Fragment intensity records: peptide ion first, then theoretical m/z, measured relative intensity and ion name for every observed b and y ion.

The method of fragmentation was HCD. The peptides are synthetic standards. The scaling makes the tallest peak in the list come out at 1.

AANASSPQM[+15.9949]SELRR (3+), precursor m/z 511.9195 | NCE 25
143.081,0.21 b2+
257.124,0.15 b3+
328.162,0.07 b4+
516.766,0.20 y8++
560.282,0.27 y9++
603.798,0.88 y10++
639.317,0.48 y11++
696.338,1.00 y12++
731.857,0.07 y13++

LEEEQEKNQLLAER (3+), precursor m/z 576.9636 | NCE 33
175.119,0.35 y1+
243.134,0.73 b2+
244.645,0.03 y4++
304.162,0.15 y2+
372.177,0.11 b3+
375.199,0.63 y3+
486.285,0.14 y8++
488.283,1.00 y4+
500.733,0.05 b8++
501.219,0.05 b4+
550.807,0.08 y9++
564.762,0.07 b9++
601.367,0.46 y5+
614.836,0.13 y10++
621.304,0.01 b10++
629.278,0.03 b5+
679.357,0.27 y11++
729.425,0.21 y6+
743.878,0.87 y12++
758.320,0.07 b6+
808.400,0.53 y13++
843.468,0.42 y7+
886.415,0.06 b7+
971.563,0.17 y8+
1000.458,0.05 b8+
1100.606,0.11 y9+
1128.517,0.06 b9+
1228.664,0.03 y10+

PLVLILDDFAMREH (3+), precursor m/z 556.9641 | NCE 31
156.077,0.34 y1+
211.144,1.00 b2+
285.119,0.04 y2+
310.213,0.49 b3+
322.153,0.08 y5++
395.687,0.18 y6++
423.297,0.38 b4+
441.220,0.15 y3+
453.200,0.16 y7++
510.714,0.13 y8++
536.381,0.23 b5+
567.256,0.48 y9++
572.261,0.36 y4+
623.798,0.48 y10++
643.298,0.54 y5+
649.465,0.06 b6+
680.340,0.48 y11++
729.874,0.50 y12++
764.492,0.05 b7+
786.416,0.15 y13++
790.366,0.29 y6+
879.519,0.13 b8+
905.393,0.31 y7+
1020.420,0.57 y8+
1133.504,0.48 y9+
1246.589,0.16 y10+
1359.673,0.02 y11+

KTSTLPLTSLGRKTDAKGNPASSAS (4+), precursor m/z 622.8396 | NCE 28
106.050,0.67 y1+
177.087,0.30 y2+
230.150,0.08 b2+
264.119,0.06 y3+
314.687,0.14 b6++
351.151,0.06 y4+
531.314,0.35 b5+
550.322,0.05 b11++
583.303,0.06 y18+++
617.307,0.33 y13++
628.366,0.06 b6+
653.348,0.08 y20+++
657.372,0.14 b19+++
713.402,0.41 b21+++
741.451,0.11 b7+
742.413,0.51 b22+++
753.736,0.06 y23+++
771.424,1.00 b23+++
795.103,0.87 b24+++
800.457,0.11 b15++
823.926,0.10 y17++
874.450,0.22 y18++
979.519,0.11 y20++

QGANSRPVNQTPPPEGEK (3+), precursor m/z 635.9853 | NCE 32
147.113,0.13 y1+
186.087,0.07 b2+
257.124,0.04 b3+
328.666,0.07 y6++
333.177,0.12 y3+
377.193,0.30 y7++
462.736,0.06 b9++
526.765,0.04 b10++
559.272,0.19 y5+
577.289,0.04 b11++
656.325,0.40 y6+
724.878,0.02 y13++
753.378,1.00 y7+
768.394,0.06 y14++
810.422,0.04 b8+
825.416,0.10 y15++
854.425,0.12 y8+
860.934,0.11 y16++
889.445,0.19 y17++
924.465,0.06 b9+
1052.523,0.02 b10+
1153.571,0.04 b11+

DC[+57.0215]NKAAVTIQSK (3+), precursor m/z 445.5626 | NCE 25
147.113,0.07 y1+
234.145,0.18 y2+
238.147,0.02 y4++
276.065,0.09 b2+
288.671,0.11 y5++
295.124,0.04 b5++
330.642,0.09 b6++
338.205,0.08 y6++
362.203,0.26 y3+
380.176,0.07 b7++
475.287,0.32 y4+
518.203,0.08 b4+
530.311,0.16 y10++
576.335,1.00 y5+
589.240,0.14 b5+
610.327,0.03 y11++
660.277,0.75 b6+
675.404,0.23 y6+
746.441,0.09 y7+
759.345,0.13 b7+
817.478,0.03 y8+
860.393,0.06 b8+

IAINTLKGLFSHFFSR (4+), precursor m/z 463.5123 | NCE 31
175.119,0.17 y1+
185.128,0.65 b2+
347.177,0.39 y5++
390.693,0.16 y6++
409.219,0.39 y3+
480.598,0.16 y12+++
518.612,0.42 y13+++
549.280,0.42 y9++
556.288,1.00 y4+
579.986,0.83 y15+++
613.327,0.68 y10++
669.870,0.31 y11++
693.347,0.24 y5+
720.393,0.29 y12++
777.415,0.76 y13++
780.379,0.24 y6+
927.447,0.18 y7+
1097.553,0.36 y9+
1225.648,0.08 y10+

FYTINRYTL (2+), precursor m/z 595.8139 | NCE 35
132.102,0.04 y1+
233.150,0.05 y2+
311.139,0.16 b2+
412.187,0.06 b3+
552.314,0.05 y4+
666.357,0.36 y5+
779.441,0.29 y6+
795.415,0.04 b6+
880.489,1.00 y7+
958.478,0.02 b7+
1043.552,0.14 y8+

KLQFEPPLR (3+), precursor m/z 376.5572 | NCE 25
175.119,0.05 y1+
193.132,0.02 y3++
241.658,0.44 y4++
242.186,0.04 b2+
288.203,0.05 y2+
323.682,0.01 b5++
370.245,0.19 b3+
385.256,0.46 y3+
482.309,1.00 y4+
500.285,0.08 y8++
517.313,0.39 b4+
646.356,0.18 b5+

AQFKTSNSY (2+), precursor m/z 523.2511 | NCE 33
182.081,0.90 y1+
200.103,1.00 b2+
269.113,0.52 y2+
347.171,0.10 b3+
383.156,0.03 y3+
475.266,0.04 b4+
571.236,0.10 y5+
576.314,0.10 b5+
663.346,0.07 b6+
699.331,0.26 y6+
777.389,0.19 b7+
846.399,0.97 y7+
864.421,0.08 b8+

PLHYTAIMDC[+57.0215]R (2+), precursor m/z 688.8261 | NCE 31
175.119,0.10 y1+
211.144,0.03 b2+
335.150,0.81 y2+
348.203,0.38 b3+
450.177,0.04 y3+
511.266,0.06 b4+
581.217,0.09 y4+
583.758,0.67 y9++
612.314,0.03 b5+
640.300,0.05 y10++
683.351,0.05 b6+
694.301,0.15 y5+
765.338,0.30 y6+
866.386,0.85 y7+
1029.449,1.00 y8+
1042.503,0.04 b9+
1166.508,0.24 y9+

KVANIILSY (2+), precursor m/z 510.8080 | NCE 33
182.081,0.93 y1+
228.171,0.02 b2+
269.113,1.00 y2+
299.208,0.03 b3+
320.213,0.07 b6++
382.197,0.05 y3+
413.251,0.07 b4+
420.271,0.01 b8++
526.335,0.61 b5+
639.419,0.50 b6+
752.503,0.29 b7+
839.535,0.09 b8+